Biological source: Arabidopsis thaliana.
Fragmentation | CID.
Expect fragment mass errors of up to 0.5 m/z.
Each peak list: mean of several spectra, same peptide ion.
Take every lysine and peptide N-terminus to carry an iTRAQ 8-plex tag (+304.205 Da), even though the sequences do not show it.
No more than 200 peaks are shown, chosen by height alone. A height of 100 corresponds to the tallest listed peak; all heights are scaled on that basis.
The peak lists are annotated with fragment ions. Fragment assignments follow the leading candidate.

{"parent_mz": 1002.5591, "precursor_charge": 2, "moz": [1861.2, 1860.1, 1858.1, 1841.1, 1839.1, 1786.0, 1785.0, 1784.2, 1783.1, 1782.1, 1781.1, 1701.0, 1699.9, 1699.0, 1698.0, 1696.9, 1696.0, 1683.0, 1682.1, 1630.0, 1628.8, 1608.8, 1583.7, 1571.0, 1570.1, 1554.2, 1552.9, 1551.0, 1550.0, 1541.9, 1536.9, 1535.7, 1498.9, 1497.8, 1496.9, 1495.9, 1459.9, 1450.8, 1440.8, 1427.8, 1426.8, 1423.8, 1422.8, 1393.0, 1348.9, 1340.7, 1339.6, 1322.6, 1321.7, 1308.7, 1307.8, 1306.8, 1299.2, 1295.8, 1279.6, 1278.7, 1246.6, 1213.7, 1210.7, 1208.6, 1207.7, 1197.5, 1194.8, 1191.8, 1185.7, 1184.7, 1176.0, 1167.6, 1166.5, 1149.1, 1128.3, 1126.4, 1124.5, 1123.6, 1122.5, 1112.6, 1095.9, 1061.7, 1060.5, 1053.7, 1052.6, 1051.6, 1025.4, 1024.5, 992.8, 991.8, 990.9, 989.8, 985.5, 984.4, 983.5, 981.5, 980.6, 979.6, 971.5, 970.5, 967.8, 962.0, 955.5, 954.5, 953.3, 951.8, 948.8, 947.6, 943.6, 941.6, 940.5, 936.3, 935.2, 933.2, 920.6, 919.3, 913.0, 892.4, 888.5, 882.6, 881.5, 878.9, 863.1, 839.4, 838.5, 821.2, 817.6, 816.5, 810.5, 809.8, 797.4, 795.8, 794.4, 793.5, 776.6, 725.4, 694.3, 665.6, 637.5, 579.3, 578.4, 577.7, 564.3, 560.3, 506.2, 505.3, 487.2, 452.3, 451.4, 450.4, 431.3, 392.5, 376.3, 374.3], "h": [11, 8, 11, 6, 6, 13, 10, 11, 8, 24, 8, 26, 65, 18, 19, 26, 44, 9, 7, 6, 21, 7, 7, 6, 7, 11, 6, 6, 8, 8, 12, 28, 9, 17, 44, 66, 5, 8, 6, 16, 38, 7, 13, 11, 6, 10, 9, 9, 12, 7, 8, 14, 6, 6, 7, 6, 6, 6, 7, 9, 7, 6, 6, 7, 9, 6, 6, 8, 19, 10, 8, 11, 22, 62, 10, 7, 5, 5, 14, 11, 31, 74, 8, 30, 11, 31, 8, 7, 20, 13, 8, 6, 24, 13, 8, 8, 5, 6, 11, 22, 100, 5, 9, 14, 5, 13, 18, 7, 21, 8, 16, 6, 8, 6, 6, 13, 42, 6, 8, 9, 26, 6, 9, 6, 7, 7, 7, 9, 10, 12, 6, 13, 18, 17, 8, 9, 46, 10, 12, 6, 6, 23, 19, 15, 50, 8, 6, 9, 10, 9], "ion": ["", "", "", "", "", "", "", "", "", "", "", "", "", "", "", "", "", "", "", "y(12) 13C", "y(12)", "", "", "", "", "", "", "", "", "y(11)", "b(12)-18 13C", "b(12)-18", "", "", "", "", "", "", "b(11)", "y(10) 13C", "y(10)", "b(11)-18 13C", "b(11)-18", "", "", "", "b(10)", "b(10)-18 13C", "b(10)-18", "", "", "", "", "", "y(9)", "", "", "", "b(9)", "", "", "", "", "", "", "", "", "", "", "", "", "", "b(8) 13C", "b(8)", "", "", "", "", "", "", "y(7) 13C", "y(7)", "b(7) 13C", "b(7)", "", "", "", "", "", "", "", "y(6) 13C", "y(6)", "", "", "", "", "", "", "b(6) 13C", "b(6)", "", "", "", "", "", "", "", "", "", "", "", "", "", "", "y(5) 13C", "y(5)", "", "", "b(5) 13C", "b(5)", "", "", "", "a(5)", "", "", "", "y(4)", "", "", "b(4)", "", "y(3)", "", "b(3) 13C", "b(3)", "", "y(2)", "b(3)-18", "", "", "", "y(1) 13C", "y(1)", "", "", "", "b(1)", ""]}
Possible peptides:
#1 ASDFLDAVSETIK [near certain, 99%]
Elemental formula: C75[13C]14H146N20[15N]2O29 | Calculated monoisotopic mass: 2003.1036 Da | Matched intensity: 40% | Bond coverage: 12 of 12 | Protein match: Methionine S-methyltransferase (MMT1, Q9LTB2) | Protein positions: 949-961